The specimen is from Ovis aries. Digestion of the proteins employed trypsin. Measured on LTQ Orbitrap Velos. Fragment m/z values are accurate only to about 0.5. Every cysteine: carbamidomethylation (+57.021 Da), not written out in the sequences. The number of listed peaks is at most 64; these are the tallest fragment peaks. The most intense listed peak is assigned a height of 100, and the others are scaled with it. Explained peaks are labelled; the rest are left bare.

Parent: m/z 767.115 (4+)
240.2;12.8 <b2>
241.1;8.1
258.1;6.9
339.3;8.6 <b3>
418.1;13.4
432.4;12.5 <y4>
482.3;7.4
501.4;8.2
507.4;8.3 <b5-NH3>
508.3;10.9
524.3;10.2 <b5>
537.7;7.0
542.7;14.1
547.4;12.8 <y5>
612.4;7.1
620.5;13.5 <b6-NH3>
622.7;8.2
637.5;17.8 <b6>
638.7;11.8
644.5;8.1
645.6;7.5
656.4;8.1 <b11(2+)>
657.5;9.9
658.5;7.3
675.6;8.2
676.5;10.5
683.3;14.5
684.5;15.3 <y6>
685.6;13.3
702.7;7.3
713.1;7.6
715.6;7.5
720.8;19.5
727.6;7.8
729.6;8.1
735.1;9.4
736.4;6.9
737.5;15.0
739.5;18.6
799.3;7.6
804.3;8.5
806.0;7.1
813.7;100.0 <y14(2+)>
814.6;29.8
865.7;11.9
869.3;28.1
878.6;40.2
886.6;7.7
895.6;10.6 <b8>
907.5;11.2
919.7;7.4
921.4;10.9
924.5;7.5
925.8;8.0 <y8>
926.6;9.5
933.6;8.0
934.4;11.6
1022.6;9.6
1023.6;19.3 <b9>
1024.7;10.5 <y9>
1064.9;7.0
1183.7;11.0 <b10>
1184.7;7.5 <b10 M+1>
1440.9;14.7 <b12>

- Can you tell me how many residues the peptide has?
  26 residues.

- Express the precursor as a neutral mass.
  The neutral mass is 3064.431 Da, from (m/z − 1.00728) × 4.

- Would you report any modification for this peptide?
  Yes. Mods: cyclisation to pyroglutamate on the N-terminus.

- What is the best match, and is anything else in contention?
  1. [Gln->pyro-Glu]-QKVGQLEEQCQEPCQDTVKIHDVTGR	0.99

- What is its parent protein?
  Fibrinogen gamma chain (JEQ12_007052, A0A835ZR75), residues 200 to 225; it is shared, with other genes numbering 1.

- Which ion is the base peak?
  The ion at m/z 813.7 is y14(2+), corresponding to the last 14 residues (PCQDTVKIHDVTGR), charge 2+.

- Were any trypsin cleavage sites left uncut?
  The count is 2, after K2 and K19.